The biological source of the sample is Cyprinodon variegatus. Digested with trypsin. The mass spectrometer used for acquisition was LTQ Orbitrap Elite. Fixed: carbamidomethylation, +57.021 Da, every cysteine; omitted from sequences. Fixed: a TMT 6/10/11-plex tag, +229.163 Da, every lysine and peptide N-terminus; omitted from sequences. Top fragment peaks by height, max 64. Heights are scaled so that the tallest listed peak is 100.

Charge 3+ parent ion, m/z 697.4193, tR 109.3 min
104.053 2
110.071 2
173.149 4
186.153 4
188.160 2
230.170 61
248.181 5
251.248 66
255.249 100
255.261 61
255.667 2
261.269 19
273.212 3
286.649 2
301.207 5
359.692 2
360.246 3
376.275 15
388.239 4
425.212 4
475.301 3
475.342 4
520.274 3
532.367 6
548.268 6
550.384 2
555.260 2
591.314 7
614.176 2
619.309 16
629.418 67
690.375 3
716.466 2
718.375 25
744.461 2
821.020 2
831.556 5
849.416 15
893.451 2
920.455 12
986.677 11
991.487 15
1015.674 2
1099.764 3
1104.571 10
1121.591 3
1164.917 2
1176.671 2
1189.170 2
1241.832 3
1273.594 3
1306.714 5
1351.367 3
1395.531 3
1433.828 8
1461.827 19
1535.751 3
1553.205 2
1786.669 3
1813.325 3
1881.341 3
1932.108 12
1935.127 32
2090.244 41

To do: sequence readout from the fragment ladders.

The 3+ precursor at m/z 697.4193 corresponds to a neutral mass of 2089.236 Da.

The y series goes from the C-terminus, and its starting value is water plus a proton (19.018):
y1 376.275: +357.257 = K(+229.16)
y2 475.342: +99.067 = V
y3 532.367: +57.025 = G
y4 629.418: +97.051 = P
y5 986.677: +357.259 = K(+229.16)
y6 1099.764: +113.087 = L/I
y8 1241.832: +142.068 = tentatively A + A
Intact peptide (MH+) less the final y ion: 848.41 = a gap that this step does not resolve

b ladder, starting at 1.007 for a proton, read from the N-terminus:
b1 301.207: +300.200 = A with the terminal +229.16
b2 388.239: +87.032 = S
b3 548.268: +160.029 = C(+57.02)
b4 619.309: +71.041 = A
b5 718.375: +99.066 = V
b6 849.416: +131.041 = M
b7 920.455: +71.039 = A
b8 991.487: +71.032 = A
b9 1104.571: +113.084 = L/I
b10 1461.827: +357.256 = K(+229.16)

The peptide assignment is ASCAVMAALKPGVK, for which the calculated mass is 2089.236 Da. The masses do not tell L from I, so that choice is not read from the ladders.

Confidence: near certain
Fragment assignments: 104.05 Imm-M; 230.17 cleaved tag; 273.21 a1; 301.21 b1; 360.25 a2; 376.28 y1; 388.24 b2; 475.34 y2; 520.27 a3; 532.37 y3; 548.27 b3; 550.38 y6²⁺; 591.31 a4; 619.31 b4; 629.42 y4; 718.38 b5; 849.42 b6; 920.46 b7; 986.68 y5; 991.49 b8; 1099.76 y6; 1104.57 b9; 1241.83 y8; 1433.83 a10; 1461.83 b10; 2090.24 prec